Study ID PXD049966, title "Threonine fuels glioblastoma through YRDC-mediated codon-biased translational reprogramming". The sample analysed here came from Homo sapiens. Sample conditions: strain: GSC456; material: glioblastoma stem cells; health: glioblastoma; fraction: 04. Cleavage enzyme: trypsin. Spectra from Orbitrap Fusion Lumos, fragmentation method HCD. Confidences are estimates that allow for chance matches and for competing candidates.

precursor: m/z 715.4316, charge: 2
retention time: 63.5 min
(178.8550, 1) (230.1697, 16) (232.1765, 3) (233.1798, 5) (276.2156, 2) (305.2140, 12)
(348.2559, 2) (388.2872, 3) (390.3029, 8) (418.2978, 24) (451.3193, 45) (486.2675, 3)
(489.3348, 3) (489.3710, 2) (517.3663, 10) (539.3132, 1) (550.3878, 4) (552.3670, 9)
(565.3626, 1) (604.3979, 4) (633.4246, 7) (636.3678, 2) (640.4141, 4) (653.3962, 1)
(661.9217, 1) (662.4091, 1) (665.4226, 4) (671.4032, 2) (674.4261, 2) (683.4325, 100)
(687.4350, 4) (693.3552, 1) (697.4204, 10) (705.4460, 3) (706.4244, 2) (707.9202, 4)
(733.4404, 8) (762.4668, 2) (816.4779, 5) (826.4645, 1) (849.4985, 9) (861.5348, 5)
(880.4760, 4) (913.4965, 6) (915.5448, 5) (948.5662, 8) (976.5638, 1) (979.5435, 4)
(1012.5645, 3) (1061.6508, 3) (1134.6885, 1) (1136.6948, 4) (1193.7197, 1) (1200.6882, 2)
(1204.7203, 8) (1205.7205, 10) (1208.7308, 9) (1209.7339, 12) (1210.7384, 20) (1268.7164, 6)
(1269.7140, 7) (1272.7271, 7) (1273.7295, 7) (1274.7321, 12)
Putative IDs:
#1 [+304.2071]-LVSEM[+15.9949]VK[+304.2071] (confidence 0.99)
Molecular formula: C51[13C]14H114N10[15N]4O18S
Monoisotopic mass: 1428.8507 Da
Precursor mass error: -1.5 ppm
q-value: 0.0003
Protein match: Serine/threonine-protein phosphatase 4 regulatory subunit 1 (PPP4R1, Q8TF05)
Position in protein: 804-810
Taxon: Homo sapiens
Measured neutral mass: 1428.849 Da
Peak labels: 451.3193 -> y1 | 550.3878 -> y2 | 697.4204 -> y3 | 826.4645 -> y4 | 913.4965 -> y5 | 1012.5645 -> y6 | 418.2978 -> b1 | 517.3663 -> b2 | 604.3979 -> b3 | 733.4404 -> b4 | 880.4760 -> b5 | 979.5435 -> b6 | 633.4246 -> y3-CH4SO | 762.4668 -> y4-CH4SO | 849.4985 -> y5-CH4SO | 948.5662 -> y6-CH4SO | 816.4779 -> b5-CH4SO | 915.5448 -> b6-CH4SO | 390.3029 -> a1 | 489.3710 -> a2 | 705.4460 -> a4 | 683.4325 -> precursor-CH4SO²⁺ | 706.4244 -> precursor-H2O²⁺ | 305.2140 -> whole tag